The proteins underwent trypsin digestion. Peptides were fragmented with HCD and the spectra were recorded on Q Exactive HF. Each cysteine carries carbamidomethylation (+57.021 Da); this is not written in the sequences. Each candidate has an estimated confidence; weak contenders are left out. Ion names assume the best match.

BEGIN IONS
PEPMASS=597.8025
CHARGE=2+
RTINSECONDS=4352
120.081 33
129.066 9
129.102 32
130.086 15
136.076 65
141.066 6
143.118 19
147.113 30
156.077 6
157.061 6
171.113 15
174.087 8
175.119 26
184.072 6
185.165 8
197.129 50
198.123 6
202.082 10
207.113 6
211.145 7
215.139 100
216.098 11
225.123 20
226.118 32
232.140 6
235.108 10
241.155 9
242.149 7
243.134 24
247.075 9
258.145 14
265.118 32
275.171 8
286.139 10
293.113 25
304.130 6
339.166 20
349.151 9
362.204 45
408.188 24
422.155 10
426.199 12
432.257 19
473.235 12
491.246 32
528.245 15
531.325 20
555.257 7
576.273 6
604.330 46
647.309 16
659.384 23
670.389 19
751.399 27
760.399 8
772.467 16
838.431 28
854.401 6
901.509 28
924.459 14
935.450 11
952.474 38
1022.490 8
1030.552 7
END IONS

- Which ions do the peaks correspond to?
    147.113 y1 +K
  275.171 y2 +Q
  362.204 y3 +S
  491.246 y4 +E
  604.330 y5 +L
  751.399 y6 +F
  838.431 y7 +S
  952.474 y8 +N
  243.134 b2 +EL
  129.102 y1-H2O
  130.086 y1-NH3
  258.145 y2-NH3
  473.235 y4-H2O
  935.450 y8-NH3
  225.123 b2-H2O
  339.166 b3-H2O
  426.199 b4-H2O
  215.139 a2
  174.087 int(NS-CO)
  184.072 int(NS-H2O)
  202.082 int(NS)
  207.113 int(SF-CO)
  216.098 int(SQ)
  235.108 int(SF)
  349.151 int(NSF)
  120.081 immonium F

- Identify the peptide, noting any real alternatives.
  ELNSFLESQK
Confidence: confident

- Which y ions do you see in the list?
  y1, y2, y3, y4, y5, y6, y7 and y8.

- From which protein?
  Serine/threonine-protein kinase TAO1 (TAOK1, Q7L7X3), residues 547 to 556.